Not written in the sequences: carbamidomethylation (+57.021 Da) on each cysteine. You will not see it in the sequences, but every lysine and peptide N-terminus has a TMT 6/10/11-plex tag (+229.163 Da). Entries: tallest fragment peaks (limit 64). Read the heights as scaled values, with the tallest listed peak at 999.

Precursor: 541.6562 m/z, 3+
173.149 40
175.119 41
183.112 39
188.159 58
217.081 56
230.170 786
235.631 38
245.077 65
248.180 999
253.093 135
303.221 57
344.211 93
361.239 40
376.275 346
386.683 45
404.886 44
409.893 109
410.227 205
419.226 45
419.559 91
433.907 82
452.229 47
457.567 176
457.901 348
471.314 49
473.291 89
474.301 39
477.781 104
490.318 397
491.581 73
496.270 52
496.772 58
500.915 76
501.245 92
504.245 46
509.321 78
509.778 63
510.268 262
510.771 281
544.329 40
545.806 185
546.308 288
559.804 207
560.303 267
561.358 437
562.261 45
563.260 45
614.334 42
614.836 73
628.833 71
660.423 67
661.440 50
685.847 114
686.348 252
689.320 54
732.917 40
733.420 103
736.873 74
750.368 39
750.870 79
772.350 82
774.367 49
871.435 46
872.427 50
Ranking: {"KVTEESDK": "45%", "another sequence or form": "55%"}
Neutral mass: 1621.947 Da
Peaks accounted for: 230.170 intact tag, 376.275 y(1), 473.291 y(2)-H2O, 510.268 y(7)-NH3(2+), 510.771 y(7)-NH3(2+) M+1

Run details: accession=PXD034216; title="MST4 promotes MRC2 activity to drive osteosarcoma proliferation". Source species: Homo sapiens. The digestion used trypsin. Instrument and fragmentation method: Orbitrap Fusion, HCD.